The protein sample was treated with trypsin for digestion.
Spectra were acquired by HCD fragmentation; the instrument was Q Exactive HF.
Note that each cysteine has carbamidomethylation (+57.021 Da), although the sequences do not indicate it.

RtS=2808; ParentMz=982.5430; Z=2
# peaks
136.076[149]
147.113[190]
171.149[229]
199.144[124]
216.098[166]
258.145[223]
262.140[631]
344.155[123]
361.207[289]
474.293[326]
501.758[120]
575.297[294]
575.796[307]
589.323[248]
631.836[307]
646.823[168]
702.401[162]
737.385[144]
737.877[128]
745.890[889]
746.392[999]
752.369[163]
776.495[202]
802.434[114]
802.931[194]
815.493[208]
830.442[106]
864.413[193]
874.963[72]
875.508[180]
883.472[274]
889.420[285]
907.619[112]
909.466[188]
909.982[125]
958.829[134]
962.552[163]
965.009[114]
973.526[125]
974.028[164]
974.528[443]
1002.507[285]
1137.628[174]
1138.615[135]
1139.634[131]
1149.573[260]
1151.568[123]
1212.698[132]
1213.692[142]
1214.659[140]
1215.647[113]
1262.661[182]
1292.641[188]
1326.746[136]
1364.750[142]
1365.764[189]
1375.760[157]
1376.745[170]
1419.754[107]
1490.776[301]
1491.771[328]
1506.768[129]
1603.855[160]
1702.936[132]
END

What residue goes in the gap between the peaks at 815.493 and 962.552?
Between the peaks lies a gap of 147.059, matching phenylalanine (F), for which the residue mass is 147.068.

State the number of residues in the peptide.
Residues: 18.

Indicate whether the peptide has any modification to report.
No.

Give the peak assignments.
147.113 [y1 +K], 262.140 [y2 +D], 361.207 [y3 +V], 474.293 [y4 +L], 589.323 [y5 +D], 702.401 [y6 +L], 815.493 [y7 +L], 962.552 [y8 +F], 1212.698 [y10 +HL], 1326.746 [y11 +N], 883.472 [y16^2], 199.144 [b2 +VV], 752.369 [b8], 889.420 [b9 +H], 1002.507 [b10 +L], 501.758 [b10^2], 1149.573 [b11 +F], 575.297 [b11^2], 1262.661 [b12 +L], 631.836 [b12^2], 1375.760 [b13 +L], 1490.776 [b14 +D], 745.890 [b14^2], 1603.855 [b15 +L], 802.434 [b15^2], 1702.936 [b16 +V], 909.466 [b17^2 +D], 802.931 [y14-NH3^2], 874.963 [y16-NH3^2], 737.385 [b14-NH3^2], 171.149 [a2], 973.526 [precursor-H2O^2], 974.028 [precursor-NH3^2], 216.098 [int. GGT], 575.796 [b11^2 iso1], 746.392 [b14^2 iso1], 1213.692 [y10 iso1], 1491.771 [b14 iso1]

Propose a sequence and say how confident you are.
VVSGGTHNHLFLLDLVDK (prob. 90%)

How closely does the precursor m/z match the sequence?
Since the calculated m/z is 982.5336, the error works out to +9.5 ppm.

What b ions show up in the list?
b2, b8, b9, b10, b11, b12, b13, b14, b15, b16 and b17.